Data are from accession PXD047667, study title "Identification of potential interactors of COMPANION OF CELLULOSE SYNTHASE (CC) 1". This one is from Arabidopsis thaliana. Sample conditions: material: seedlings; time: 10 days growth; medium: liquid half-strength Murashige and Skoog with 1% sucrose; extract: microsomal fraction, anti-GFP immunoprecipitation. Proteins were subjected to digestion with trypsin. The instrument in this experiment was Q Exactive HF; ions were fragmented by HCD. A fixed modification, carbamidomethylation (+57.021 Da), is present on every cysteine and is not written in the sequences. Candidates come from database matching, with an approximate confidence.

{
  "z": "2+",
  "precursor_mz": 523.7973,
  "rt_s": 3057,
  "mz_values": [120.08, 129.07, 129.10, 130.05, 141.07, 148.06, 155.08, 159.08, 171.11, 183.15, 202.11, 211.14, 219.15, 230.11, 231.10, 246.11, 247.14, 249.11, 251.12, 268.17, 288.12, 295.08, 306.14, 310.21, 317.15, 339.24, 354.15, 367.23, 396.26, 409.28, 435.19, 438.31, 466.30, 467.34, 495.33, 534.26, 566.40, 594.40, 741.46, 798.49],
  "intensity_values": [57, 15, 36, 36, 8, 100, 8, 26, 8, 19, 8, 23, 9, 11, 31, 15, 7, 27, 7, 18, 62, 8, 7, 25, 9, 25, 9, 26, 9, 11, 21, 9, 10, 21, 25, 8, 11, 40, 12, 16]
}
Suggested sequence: KGPLVVFGTE (0.99)
Mods: none
Formula: C49H79N11O14
Calculated mass: 1045.5808 Da
Share of listed intensity explained: 80%
Bonds covered: 6 of 9
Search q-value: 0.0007
Measured neutral mass: 1045.580 Da
What each peak is: 120.08 = imm. F | 130.05 = y1-H2O | 141.07 = internal GT-H2O | 148.06 = y1 | 155.08 = internal GP | 159.08 = internal GT | 183.15 = internal PL-CO | 211.14 = internal PL | 219.15 = internal VF-CO | 231.10 = y2-H2O | 247.14 = internal VF | 249.11 = y2 | 268.17 = internal GPL | 288.12 = y3-H2O | 306.14 = internal FGT | 310.21 = internal PLV | 367.23 = internal GPLV | 396.26 = b4 | 409.28 = internal PLVV | 435.19 = y4-H2O | 467.34 = a5 | 495.33 = b5 | 534.26 = y5-H2O | 566.40 = a6 | 594.40 = b6 | 741.46 = b7 | 798.49 = b8